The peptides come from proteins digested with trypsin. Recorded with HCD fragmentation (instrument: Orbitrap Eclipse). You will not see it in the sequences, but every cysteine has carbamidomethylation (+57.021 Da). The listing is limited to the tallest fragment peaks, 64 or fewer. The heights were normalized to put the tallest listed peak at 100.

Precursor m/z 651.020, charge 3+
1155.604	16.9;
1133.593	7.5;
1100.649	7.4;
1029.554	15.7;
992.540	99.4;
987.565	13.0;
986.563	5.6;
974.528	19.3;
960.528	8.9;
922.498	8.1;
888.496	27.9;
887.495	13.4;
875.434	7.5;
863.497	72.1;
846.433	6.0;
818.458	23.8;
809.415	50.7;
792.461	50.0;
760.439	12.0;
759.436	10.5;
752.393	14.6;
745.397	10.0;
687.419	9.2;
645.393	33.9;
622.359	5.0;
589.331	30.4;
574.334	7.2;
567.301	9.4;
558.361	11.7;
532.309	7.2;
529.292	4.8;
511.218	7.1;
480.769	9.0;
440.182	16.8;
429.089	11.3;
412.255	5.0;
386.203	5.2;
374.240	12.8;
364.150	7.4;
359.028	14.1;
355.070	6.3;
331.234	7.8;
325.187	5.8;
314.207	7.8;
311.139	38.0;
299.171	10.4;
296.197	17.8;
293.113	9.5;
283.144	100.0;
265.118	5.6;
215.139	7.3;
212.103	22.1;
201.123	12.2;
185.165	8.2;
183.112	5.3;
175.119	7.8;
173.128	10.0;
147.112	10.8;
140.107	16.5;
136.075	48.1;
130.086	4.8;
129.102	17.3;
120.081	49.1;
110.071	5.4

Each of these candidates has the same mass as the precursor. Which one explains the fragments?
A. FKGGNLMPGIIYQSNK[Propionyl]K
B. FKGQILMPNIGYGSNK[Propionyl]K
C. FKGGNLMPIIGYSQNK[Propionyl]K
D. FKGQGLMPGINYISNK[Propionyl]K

B (FKGQILMPNIGYGSNK[Propionyl]K). Matched fragment ions of the b and y series: 3 for A, 13 for B, 2 for C and 6 for D.

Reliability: 0.90
Peak identities:
147.112,y1
331.234,y2
532.309,y4
589.331,y5
752.393,y6
809.415,y7
922.498,y8
1133.593,y10
567.301,y10++
574.334,b5
687.419,b6
818.458,b7
1029.554,b9
129.102,y1-H2O
130.086,y1-NH3
314.207,y2-NH3
299.171,GQI internal
325.187,PNI internal
386.203,SNK[Propionyl] internal
412.255,GQIL internal
120.081,imm F
136.075,imm Y